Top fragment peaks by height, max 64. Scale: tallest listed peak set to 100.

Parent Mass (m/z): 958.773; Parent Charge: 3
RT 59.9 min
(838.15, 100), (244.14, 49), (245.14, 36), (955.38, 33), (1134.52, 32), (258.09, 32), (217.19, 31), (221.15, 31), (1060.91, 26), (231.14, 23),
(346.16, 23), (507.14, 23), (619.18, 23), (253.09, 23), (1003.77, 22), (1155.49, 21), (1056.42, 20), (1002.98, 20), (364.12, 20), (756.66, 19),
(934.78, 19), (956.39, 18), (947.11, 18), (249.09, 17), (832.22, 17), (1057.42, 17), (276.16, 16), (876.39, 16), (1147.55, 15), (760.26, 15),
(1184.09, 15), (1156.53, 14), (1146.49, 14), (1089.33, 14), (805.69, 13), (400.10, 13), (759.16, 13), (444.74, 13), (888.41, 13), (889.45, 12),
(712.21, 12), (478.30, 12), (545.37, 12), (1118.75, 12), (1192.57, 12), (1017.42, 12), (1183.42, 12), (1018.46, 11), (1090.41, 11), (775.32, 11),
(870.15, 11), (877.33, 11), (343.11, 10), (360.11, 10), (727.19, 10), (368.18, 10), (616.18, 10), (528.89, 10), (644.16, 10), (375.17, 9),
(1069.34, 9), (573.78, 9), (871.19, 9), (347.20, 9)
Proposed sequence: FTDPFFDHDTNDFEEELRPFVEK
Probability correct: 99%
Modifications: none
Molecular formula: C132H180N30O43
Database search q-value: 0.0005
Taxon: Bacillus subtilis
Cleavage: one end was not made by the enzyme
Explained peaks:
(838.15, 100) <y20(3+)>, (244.14, 49) <unknown>, (245.14, 36) <unknown>, (955.38, 33) <unknown>, (1134.52, 32) <unknown>, (258.09, 32) <y2-18>, (217.19, 31) <unknown>, (221.15, 31) <a2>, (1060.91, 26) <y17(2+)>, (231.14, 23) <b2-18 or b4(2+)>,
(346.16, 23) <b3-18>, (507.14, 23) <unknown>, (619.18, 23) <y5>, (253.09, 23) <unknown>, (1003.77, 22) <unknown>, (1155.49, 21) <unknown>, (1056.42, 20) <unknown>, (1002.98, 20) <y16(2+)>, (364.12, 20) <b3>, (756.66, 19) <y18(3+)>,
(934.78, 19) <y15(2+)>, (956.39, 18) <unknown>, (947.11, 18) <unknown>, (249.09, 17) <b2>, (832.22, 17) <unknown>, (1057.42, 17) <unknown>, (276.16, 16) <y2>, (876.39, 16) <unknown>, (1147.55, 15) <unknown>, (760.26, 15) <unknown>,
(1184.09, 15) <unknown>, (1156.53, 14) <unknown>, (1146.49, 14) <y9>, (1089.33, 14) <unknown>, (805.69, 13) <y19(3+)>, (400.10, 13) <unknown>, (759.16, 13) <unknown>, (444.74, 13) <unknown>, (888.41, 13) <y7>, (889.45, 12) <unknown>,
(712.21, 12) <y11(2+)>, (478.30, 12) <unknown>, (545.37, 12) <unknown>, (1118.75, 12) <unknown>, (1192.57, 12) <unknown>, (1017.42, 12) <y8>, (1183.42, 12) <unknown>, (1018.46, 11) <unknown>, (1090.41, 11) <unknown>, (775.32, 11) <y6>,
(870.15, 11) <unknown>, (877.33, 11) <unknown>, (343.11, 10) <unknown>, (360.11, 10) <unknown>, (727.19, 10) <unknown>, (368.18, 10) <unknown>, (616.18, 10) <unknown>, (528.89, 10) <unknown>, (644.16, 10) <unknown>, (375.17, 9) <y3>,
(1069.34, 9) <unknown>, (573.78, 9) <unknown>, (871.19, 9) <unknown>, (347.20, 9) <unknown>

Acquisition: The sample derives from Bacillus subtilis subsp. subtilis NCIB 3610 = ATCC 6051 = DSM 10. Experimental condition: strain: NCIB 3610; material: pellicle biofilm cells; time: 32 h. The digesting enzyme was trypsin. Dissociation method: HCD. Expect fragment mass errors of up to 0.5 m/z.